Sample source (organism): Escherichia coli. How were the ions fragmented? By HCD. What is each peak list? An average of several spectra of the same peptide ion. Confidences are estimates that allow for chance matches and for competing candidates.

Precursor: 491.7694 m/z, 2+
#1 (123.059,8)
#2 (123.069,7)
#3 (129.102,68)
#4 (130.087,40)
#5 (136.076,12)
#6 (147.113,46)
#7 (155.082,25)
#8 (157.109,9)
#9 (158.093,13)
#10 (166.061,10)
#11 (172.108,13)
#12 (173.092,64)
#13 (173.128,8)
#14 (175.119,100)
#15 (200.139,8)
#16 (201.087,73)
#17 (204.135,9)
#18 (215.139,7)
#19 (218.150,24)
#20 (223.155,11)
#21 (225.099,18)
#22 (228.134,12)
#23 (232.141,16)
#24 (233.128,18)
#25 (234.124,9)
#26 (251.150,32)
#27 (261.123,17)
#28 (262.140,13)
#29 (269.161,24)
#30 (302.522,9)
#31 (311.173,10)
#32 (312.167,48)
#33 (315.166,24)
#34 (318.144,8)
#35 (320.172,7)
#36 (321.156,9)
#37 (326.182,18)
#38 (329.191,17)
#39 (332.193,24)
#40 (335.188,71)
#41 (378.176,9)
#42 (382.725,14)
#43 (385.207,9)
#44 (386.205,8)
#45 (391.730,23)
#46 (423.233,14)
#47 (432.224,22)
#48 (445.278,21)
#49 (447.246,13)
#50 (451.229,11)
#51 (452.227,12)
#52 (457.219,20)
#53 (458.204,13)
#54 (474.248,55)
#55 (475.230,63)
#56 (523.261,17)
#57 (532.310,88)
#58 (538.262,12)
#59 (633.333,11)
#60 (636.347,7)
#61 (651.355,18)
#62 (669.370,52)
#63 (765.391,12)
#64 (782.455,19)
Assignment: AELHSLNAK, very high, 99%
PTMs: none; Chemical formula: C42H71N13O14; Intensity explained: 55%; Bond coverage: 7 of 8; Residues the ladder does not order: A1-E2
Annotation: 147.113 y1; 218.150 y2; 332.193 y3; 445.278 y4; 532.310 y5; 669.370 y6; 335.188 y6++; 782.455 y7; 391.730 y7++; 201.087 b2; 451.229 b4; 538.262 b5; 765.391 b7; 129.102 y1-H2O; 130.087 y1-NH3; 200.139 y2-H2O; 315.166 y3-NH3; 382.725 y7-H2O++; 447.246 y8-H2O++; 633.333 b6-H2O; 173.092 a2; 423.233 a4; 223.155 int(LH-CO); 225.099 int(HS); 228.134 int(LN); 251.150 int(LH); 386.205 int(SLNA); 452.227 int(HSLN)